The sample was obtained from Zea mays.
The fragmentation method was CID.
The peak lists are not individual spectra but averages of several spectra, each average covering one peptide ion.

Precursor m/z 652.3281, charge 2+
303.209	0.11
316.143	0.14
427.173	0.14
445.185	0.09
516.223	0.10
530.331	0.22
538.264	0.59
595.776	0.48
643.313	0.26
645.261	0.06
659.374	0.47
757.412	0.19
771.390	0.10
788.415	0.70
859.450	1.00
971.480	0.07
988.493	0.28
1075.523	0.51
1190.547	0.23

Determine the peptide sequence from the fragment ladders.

The precursor ion (m/z 652.3281, charge 2+) has a neutral mass of 1302.642 Da.

y fragments, read from the C-terminus, starting with one water and one proton (19.018):
y2 303.209: +284.191 = possibly K + R
y4 530.331: +227.122 = possibly A + R, or L/I + N, or Q + V
y5 659.374: +129.043 = E
y6 788.415: +129.041 = E
y7 859.450: +71.035 = A
y8 988.493: +129.043 = E
y9 1075.523: +87.030 = S
y10 1190.547: +115.024 = D
What is left from the last y ion to MH+: 113.10 = L/I

b fragments, read from the N-terminus, starting with one proton (1.007):
b? 316.143: +315.136 = possibly E + W
b? 445.185: +129.042 = E
b? 516.223: +71.038 = A
b? 645.261: +129.038 = E

Partial sequence: LDSEAEE(227.122 Da)(284.191 Da). Read L as L or I.

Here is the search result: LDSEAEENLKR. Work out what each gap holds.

- NL: calculated 227.127, observed 227.122
- KR: calculated 284.196, observed 284.191
Its calculated mass is 1302.642 Da, and the precursor gives 1302.642.

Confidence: 99%
Explained peaks: 303.209 = y2 | 316.143 = b3 | 427.173 = b4-H2O | 445.185 = b4 | 516.223 = b5 | 530.331 = y4 | 538.264 = y9++ | 595.776 = y10++ | 643.313 = prec-H2O++ | 645.261 = b6 | 659.374 = y5 | 771.390 = y6-NH3 | 788.415 = y6 | 859.450 = y7 | 988.493 = y8 | 1075.523 = y9 | 1190.547 = y10